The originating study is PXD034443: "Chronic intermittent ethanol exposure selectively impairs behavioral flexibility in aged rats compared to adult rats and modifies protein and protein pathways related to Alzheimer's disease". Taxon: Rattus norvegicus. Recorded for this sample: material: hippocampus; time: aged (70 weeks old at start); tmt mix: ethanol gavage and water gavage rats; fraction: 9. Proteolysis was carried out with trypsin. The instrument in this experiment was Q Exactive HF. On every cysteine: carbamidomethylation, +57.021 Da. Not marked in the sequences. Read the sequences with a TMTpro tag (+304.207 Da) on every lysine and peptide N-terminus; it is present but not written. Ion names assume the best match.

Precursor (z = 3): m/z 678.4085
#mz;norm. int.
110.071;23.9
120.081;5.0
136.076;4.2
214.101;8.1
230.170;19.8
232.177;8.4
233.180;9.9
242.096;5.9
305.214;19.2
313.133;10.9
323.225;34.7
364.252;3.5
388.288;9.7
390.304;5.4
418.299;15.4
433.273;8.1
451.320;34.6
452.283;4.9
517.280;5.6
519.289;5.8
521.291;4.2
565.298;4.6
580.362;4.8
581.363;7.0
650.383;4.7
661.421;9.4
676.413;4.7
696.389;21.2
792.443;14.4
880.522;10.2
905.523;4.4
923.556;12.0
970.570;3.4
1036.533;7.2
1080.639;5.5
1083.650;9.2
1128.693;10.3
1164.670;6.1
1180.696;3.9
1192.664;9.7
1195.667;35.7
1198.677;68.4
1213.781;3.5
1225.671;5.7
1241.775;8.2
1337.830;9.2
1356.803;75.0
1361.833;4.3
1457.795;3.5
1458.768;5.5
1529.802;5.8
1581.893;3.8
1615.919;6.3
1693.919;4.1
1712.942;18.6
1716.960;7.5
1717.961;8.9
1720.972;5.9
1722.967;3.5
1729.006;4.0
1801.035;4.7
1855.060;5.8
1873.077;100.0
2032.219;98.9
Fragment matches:
mz,ion
451.320,y1
580.362,y2
792.443,y4
905.523,y5
1337.830,y6
1615.919,y8
418.299,b1
581.363,b2
696.389,b3
1128.693,b4
1241.775,b5
1356.803,b6
390.304,a1
1213.781,a5
661.421,int DKI
136.076,imm. Y
305.214,intact tag
ID: LYDKIDPEK
Reliability: 0.99
Molecular formula: C75[13C]21H156N14[15N]6O26 | Calculated monoisotopic mass: 2032.2026 Da | Explained intensity: 28% | Bond coverage: 8 of 8 | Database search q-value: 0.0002 | Source protein: NADH:ubiquinone oxidoreductase subunit AB1 (Ndufab1, A0ABK0LEF7) | Residues whose order the peaks leave open: none